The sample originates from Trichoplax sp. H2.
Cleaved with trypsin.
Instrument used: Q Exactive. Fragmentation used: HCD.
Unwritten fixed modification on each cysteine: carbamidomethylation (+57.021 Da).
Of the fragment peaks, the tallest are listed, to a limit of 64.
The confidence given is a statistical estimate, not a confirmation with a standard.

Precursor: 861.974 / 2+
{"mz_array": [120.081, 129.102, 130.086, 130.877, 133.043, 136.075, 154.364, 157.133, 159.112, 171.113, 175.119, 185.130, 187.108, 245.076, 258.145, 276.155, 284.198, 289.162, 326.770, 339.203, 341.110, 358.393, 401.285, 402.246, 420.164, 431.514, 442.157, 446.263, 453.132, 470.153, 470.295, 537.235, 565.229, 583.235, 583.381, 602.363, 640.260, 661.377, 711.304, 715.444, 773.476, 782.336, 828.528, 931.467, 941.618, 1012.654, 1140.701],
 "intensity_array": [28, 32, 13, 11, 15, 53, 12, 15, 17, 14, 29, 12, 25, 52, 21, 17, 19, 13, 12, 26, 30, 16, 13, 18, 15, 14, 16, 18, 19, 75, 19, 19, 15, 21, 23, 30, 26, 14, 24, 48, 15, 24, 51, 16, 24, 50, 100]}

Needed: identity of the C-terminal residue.
R, that is, arginine.

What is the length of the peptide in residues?
Number of residues: 16.

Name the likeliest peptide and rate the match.
(-17.03)-QNDEIGAAIILSLLNR
How sure: 0.99

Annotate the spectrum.
157.133 [int(AI-CO)], 171.113 [int(IG)], 175.119 [y1+], 185.130 [int(AI)], 245.076 [int(DE)], 289.162 [y2+], 341.110 [b3+], 402.246 [y3+], 442.157 [a4+], 453.132 [b4-NH3+], 470.153 [b4+], 565.229 [b5-H2O+], 583.235 [b5+], 602.363 [y5+], 640.260 [b6+], 711.304 [b7+], 715.444 [y6+], 782.336 [b8+], 828.528 [y7+], 941.618 [y8+], 1012.654 [y9+], 1140.701 [y11+]

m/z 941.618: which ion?
The annotation at m/z 941.618 is y8+, which stands for the last 8 residues (IILSLLNR), charge 1+.

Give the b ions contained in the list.
b3, b4, b5, b6, b7 and b8.

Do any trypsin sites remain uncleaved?
No missed sites.

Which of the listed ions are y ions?
y1, y2, y3, y5, y6, y7, y8, y9 and y11.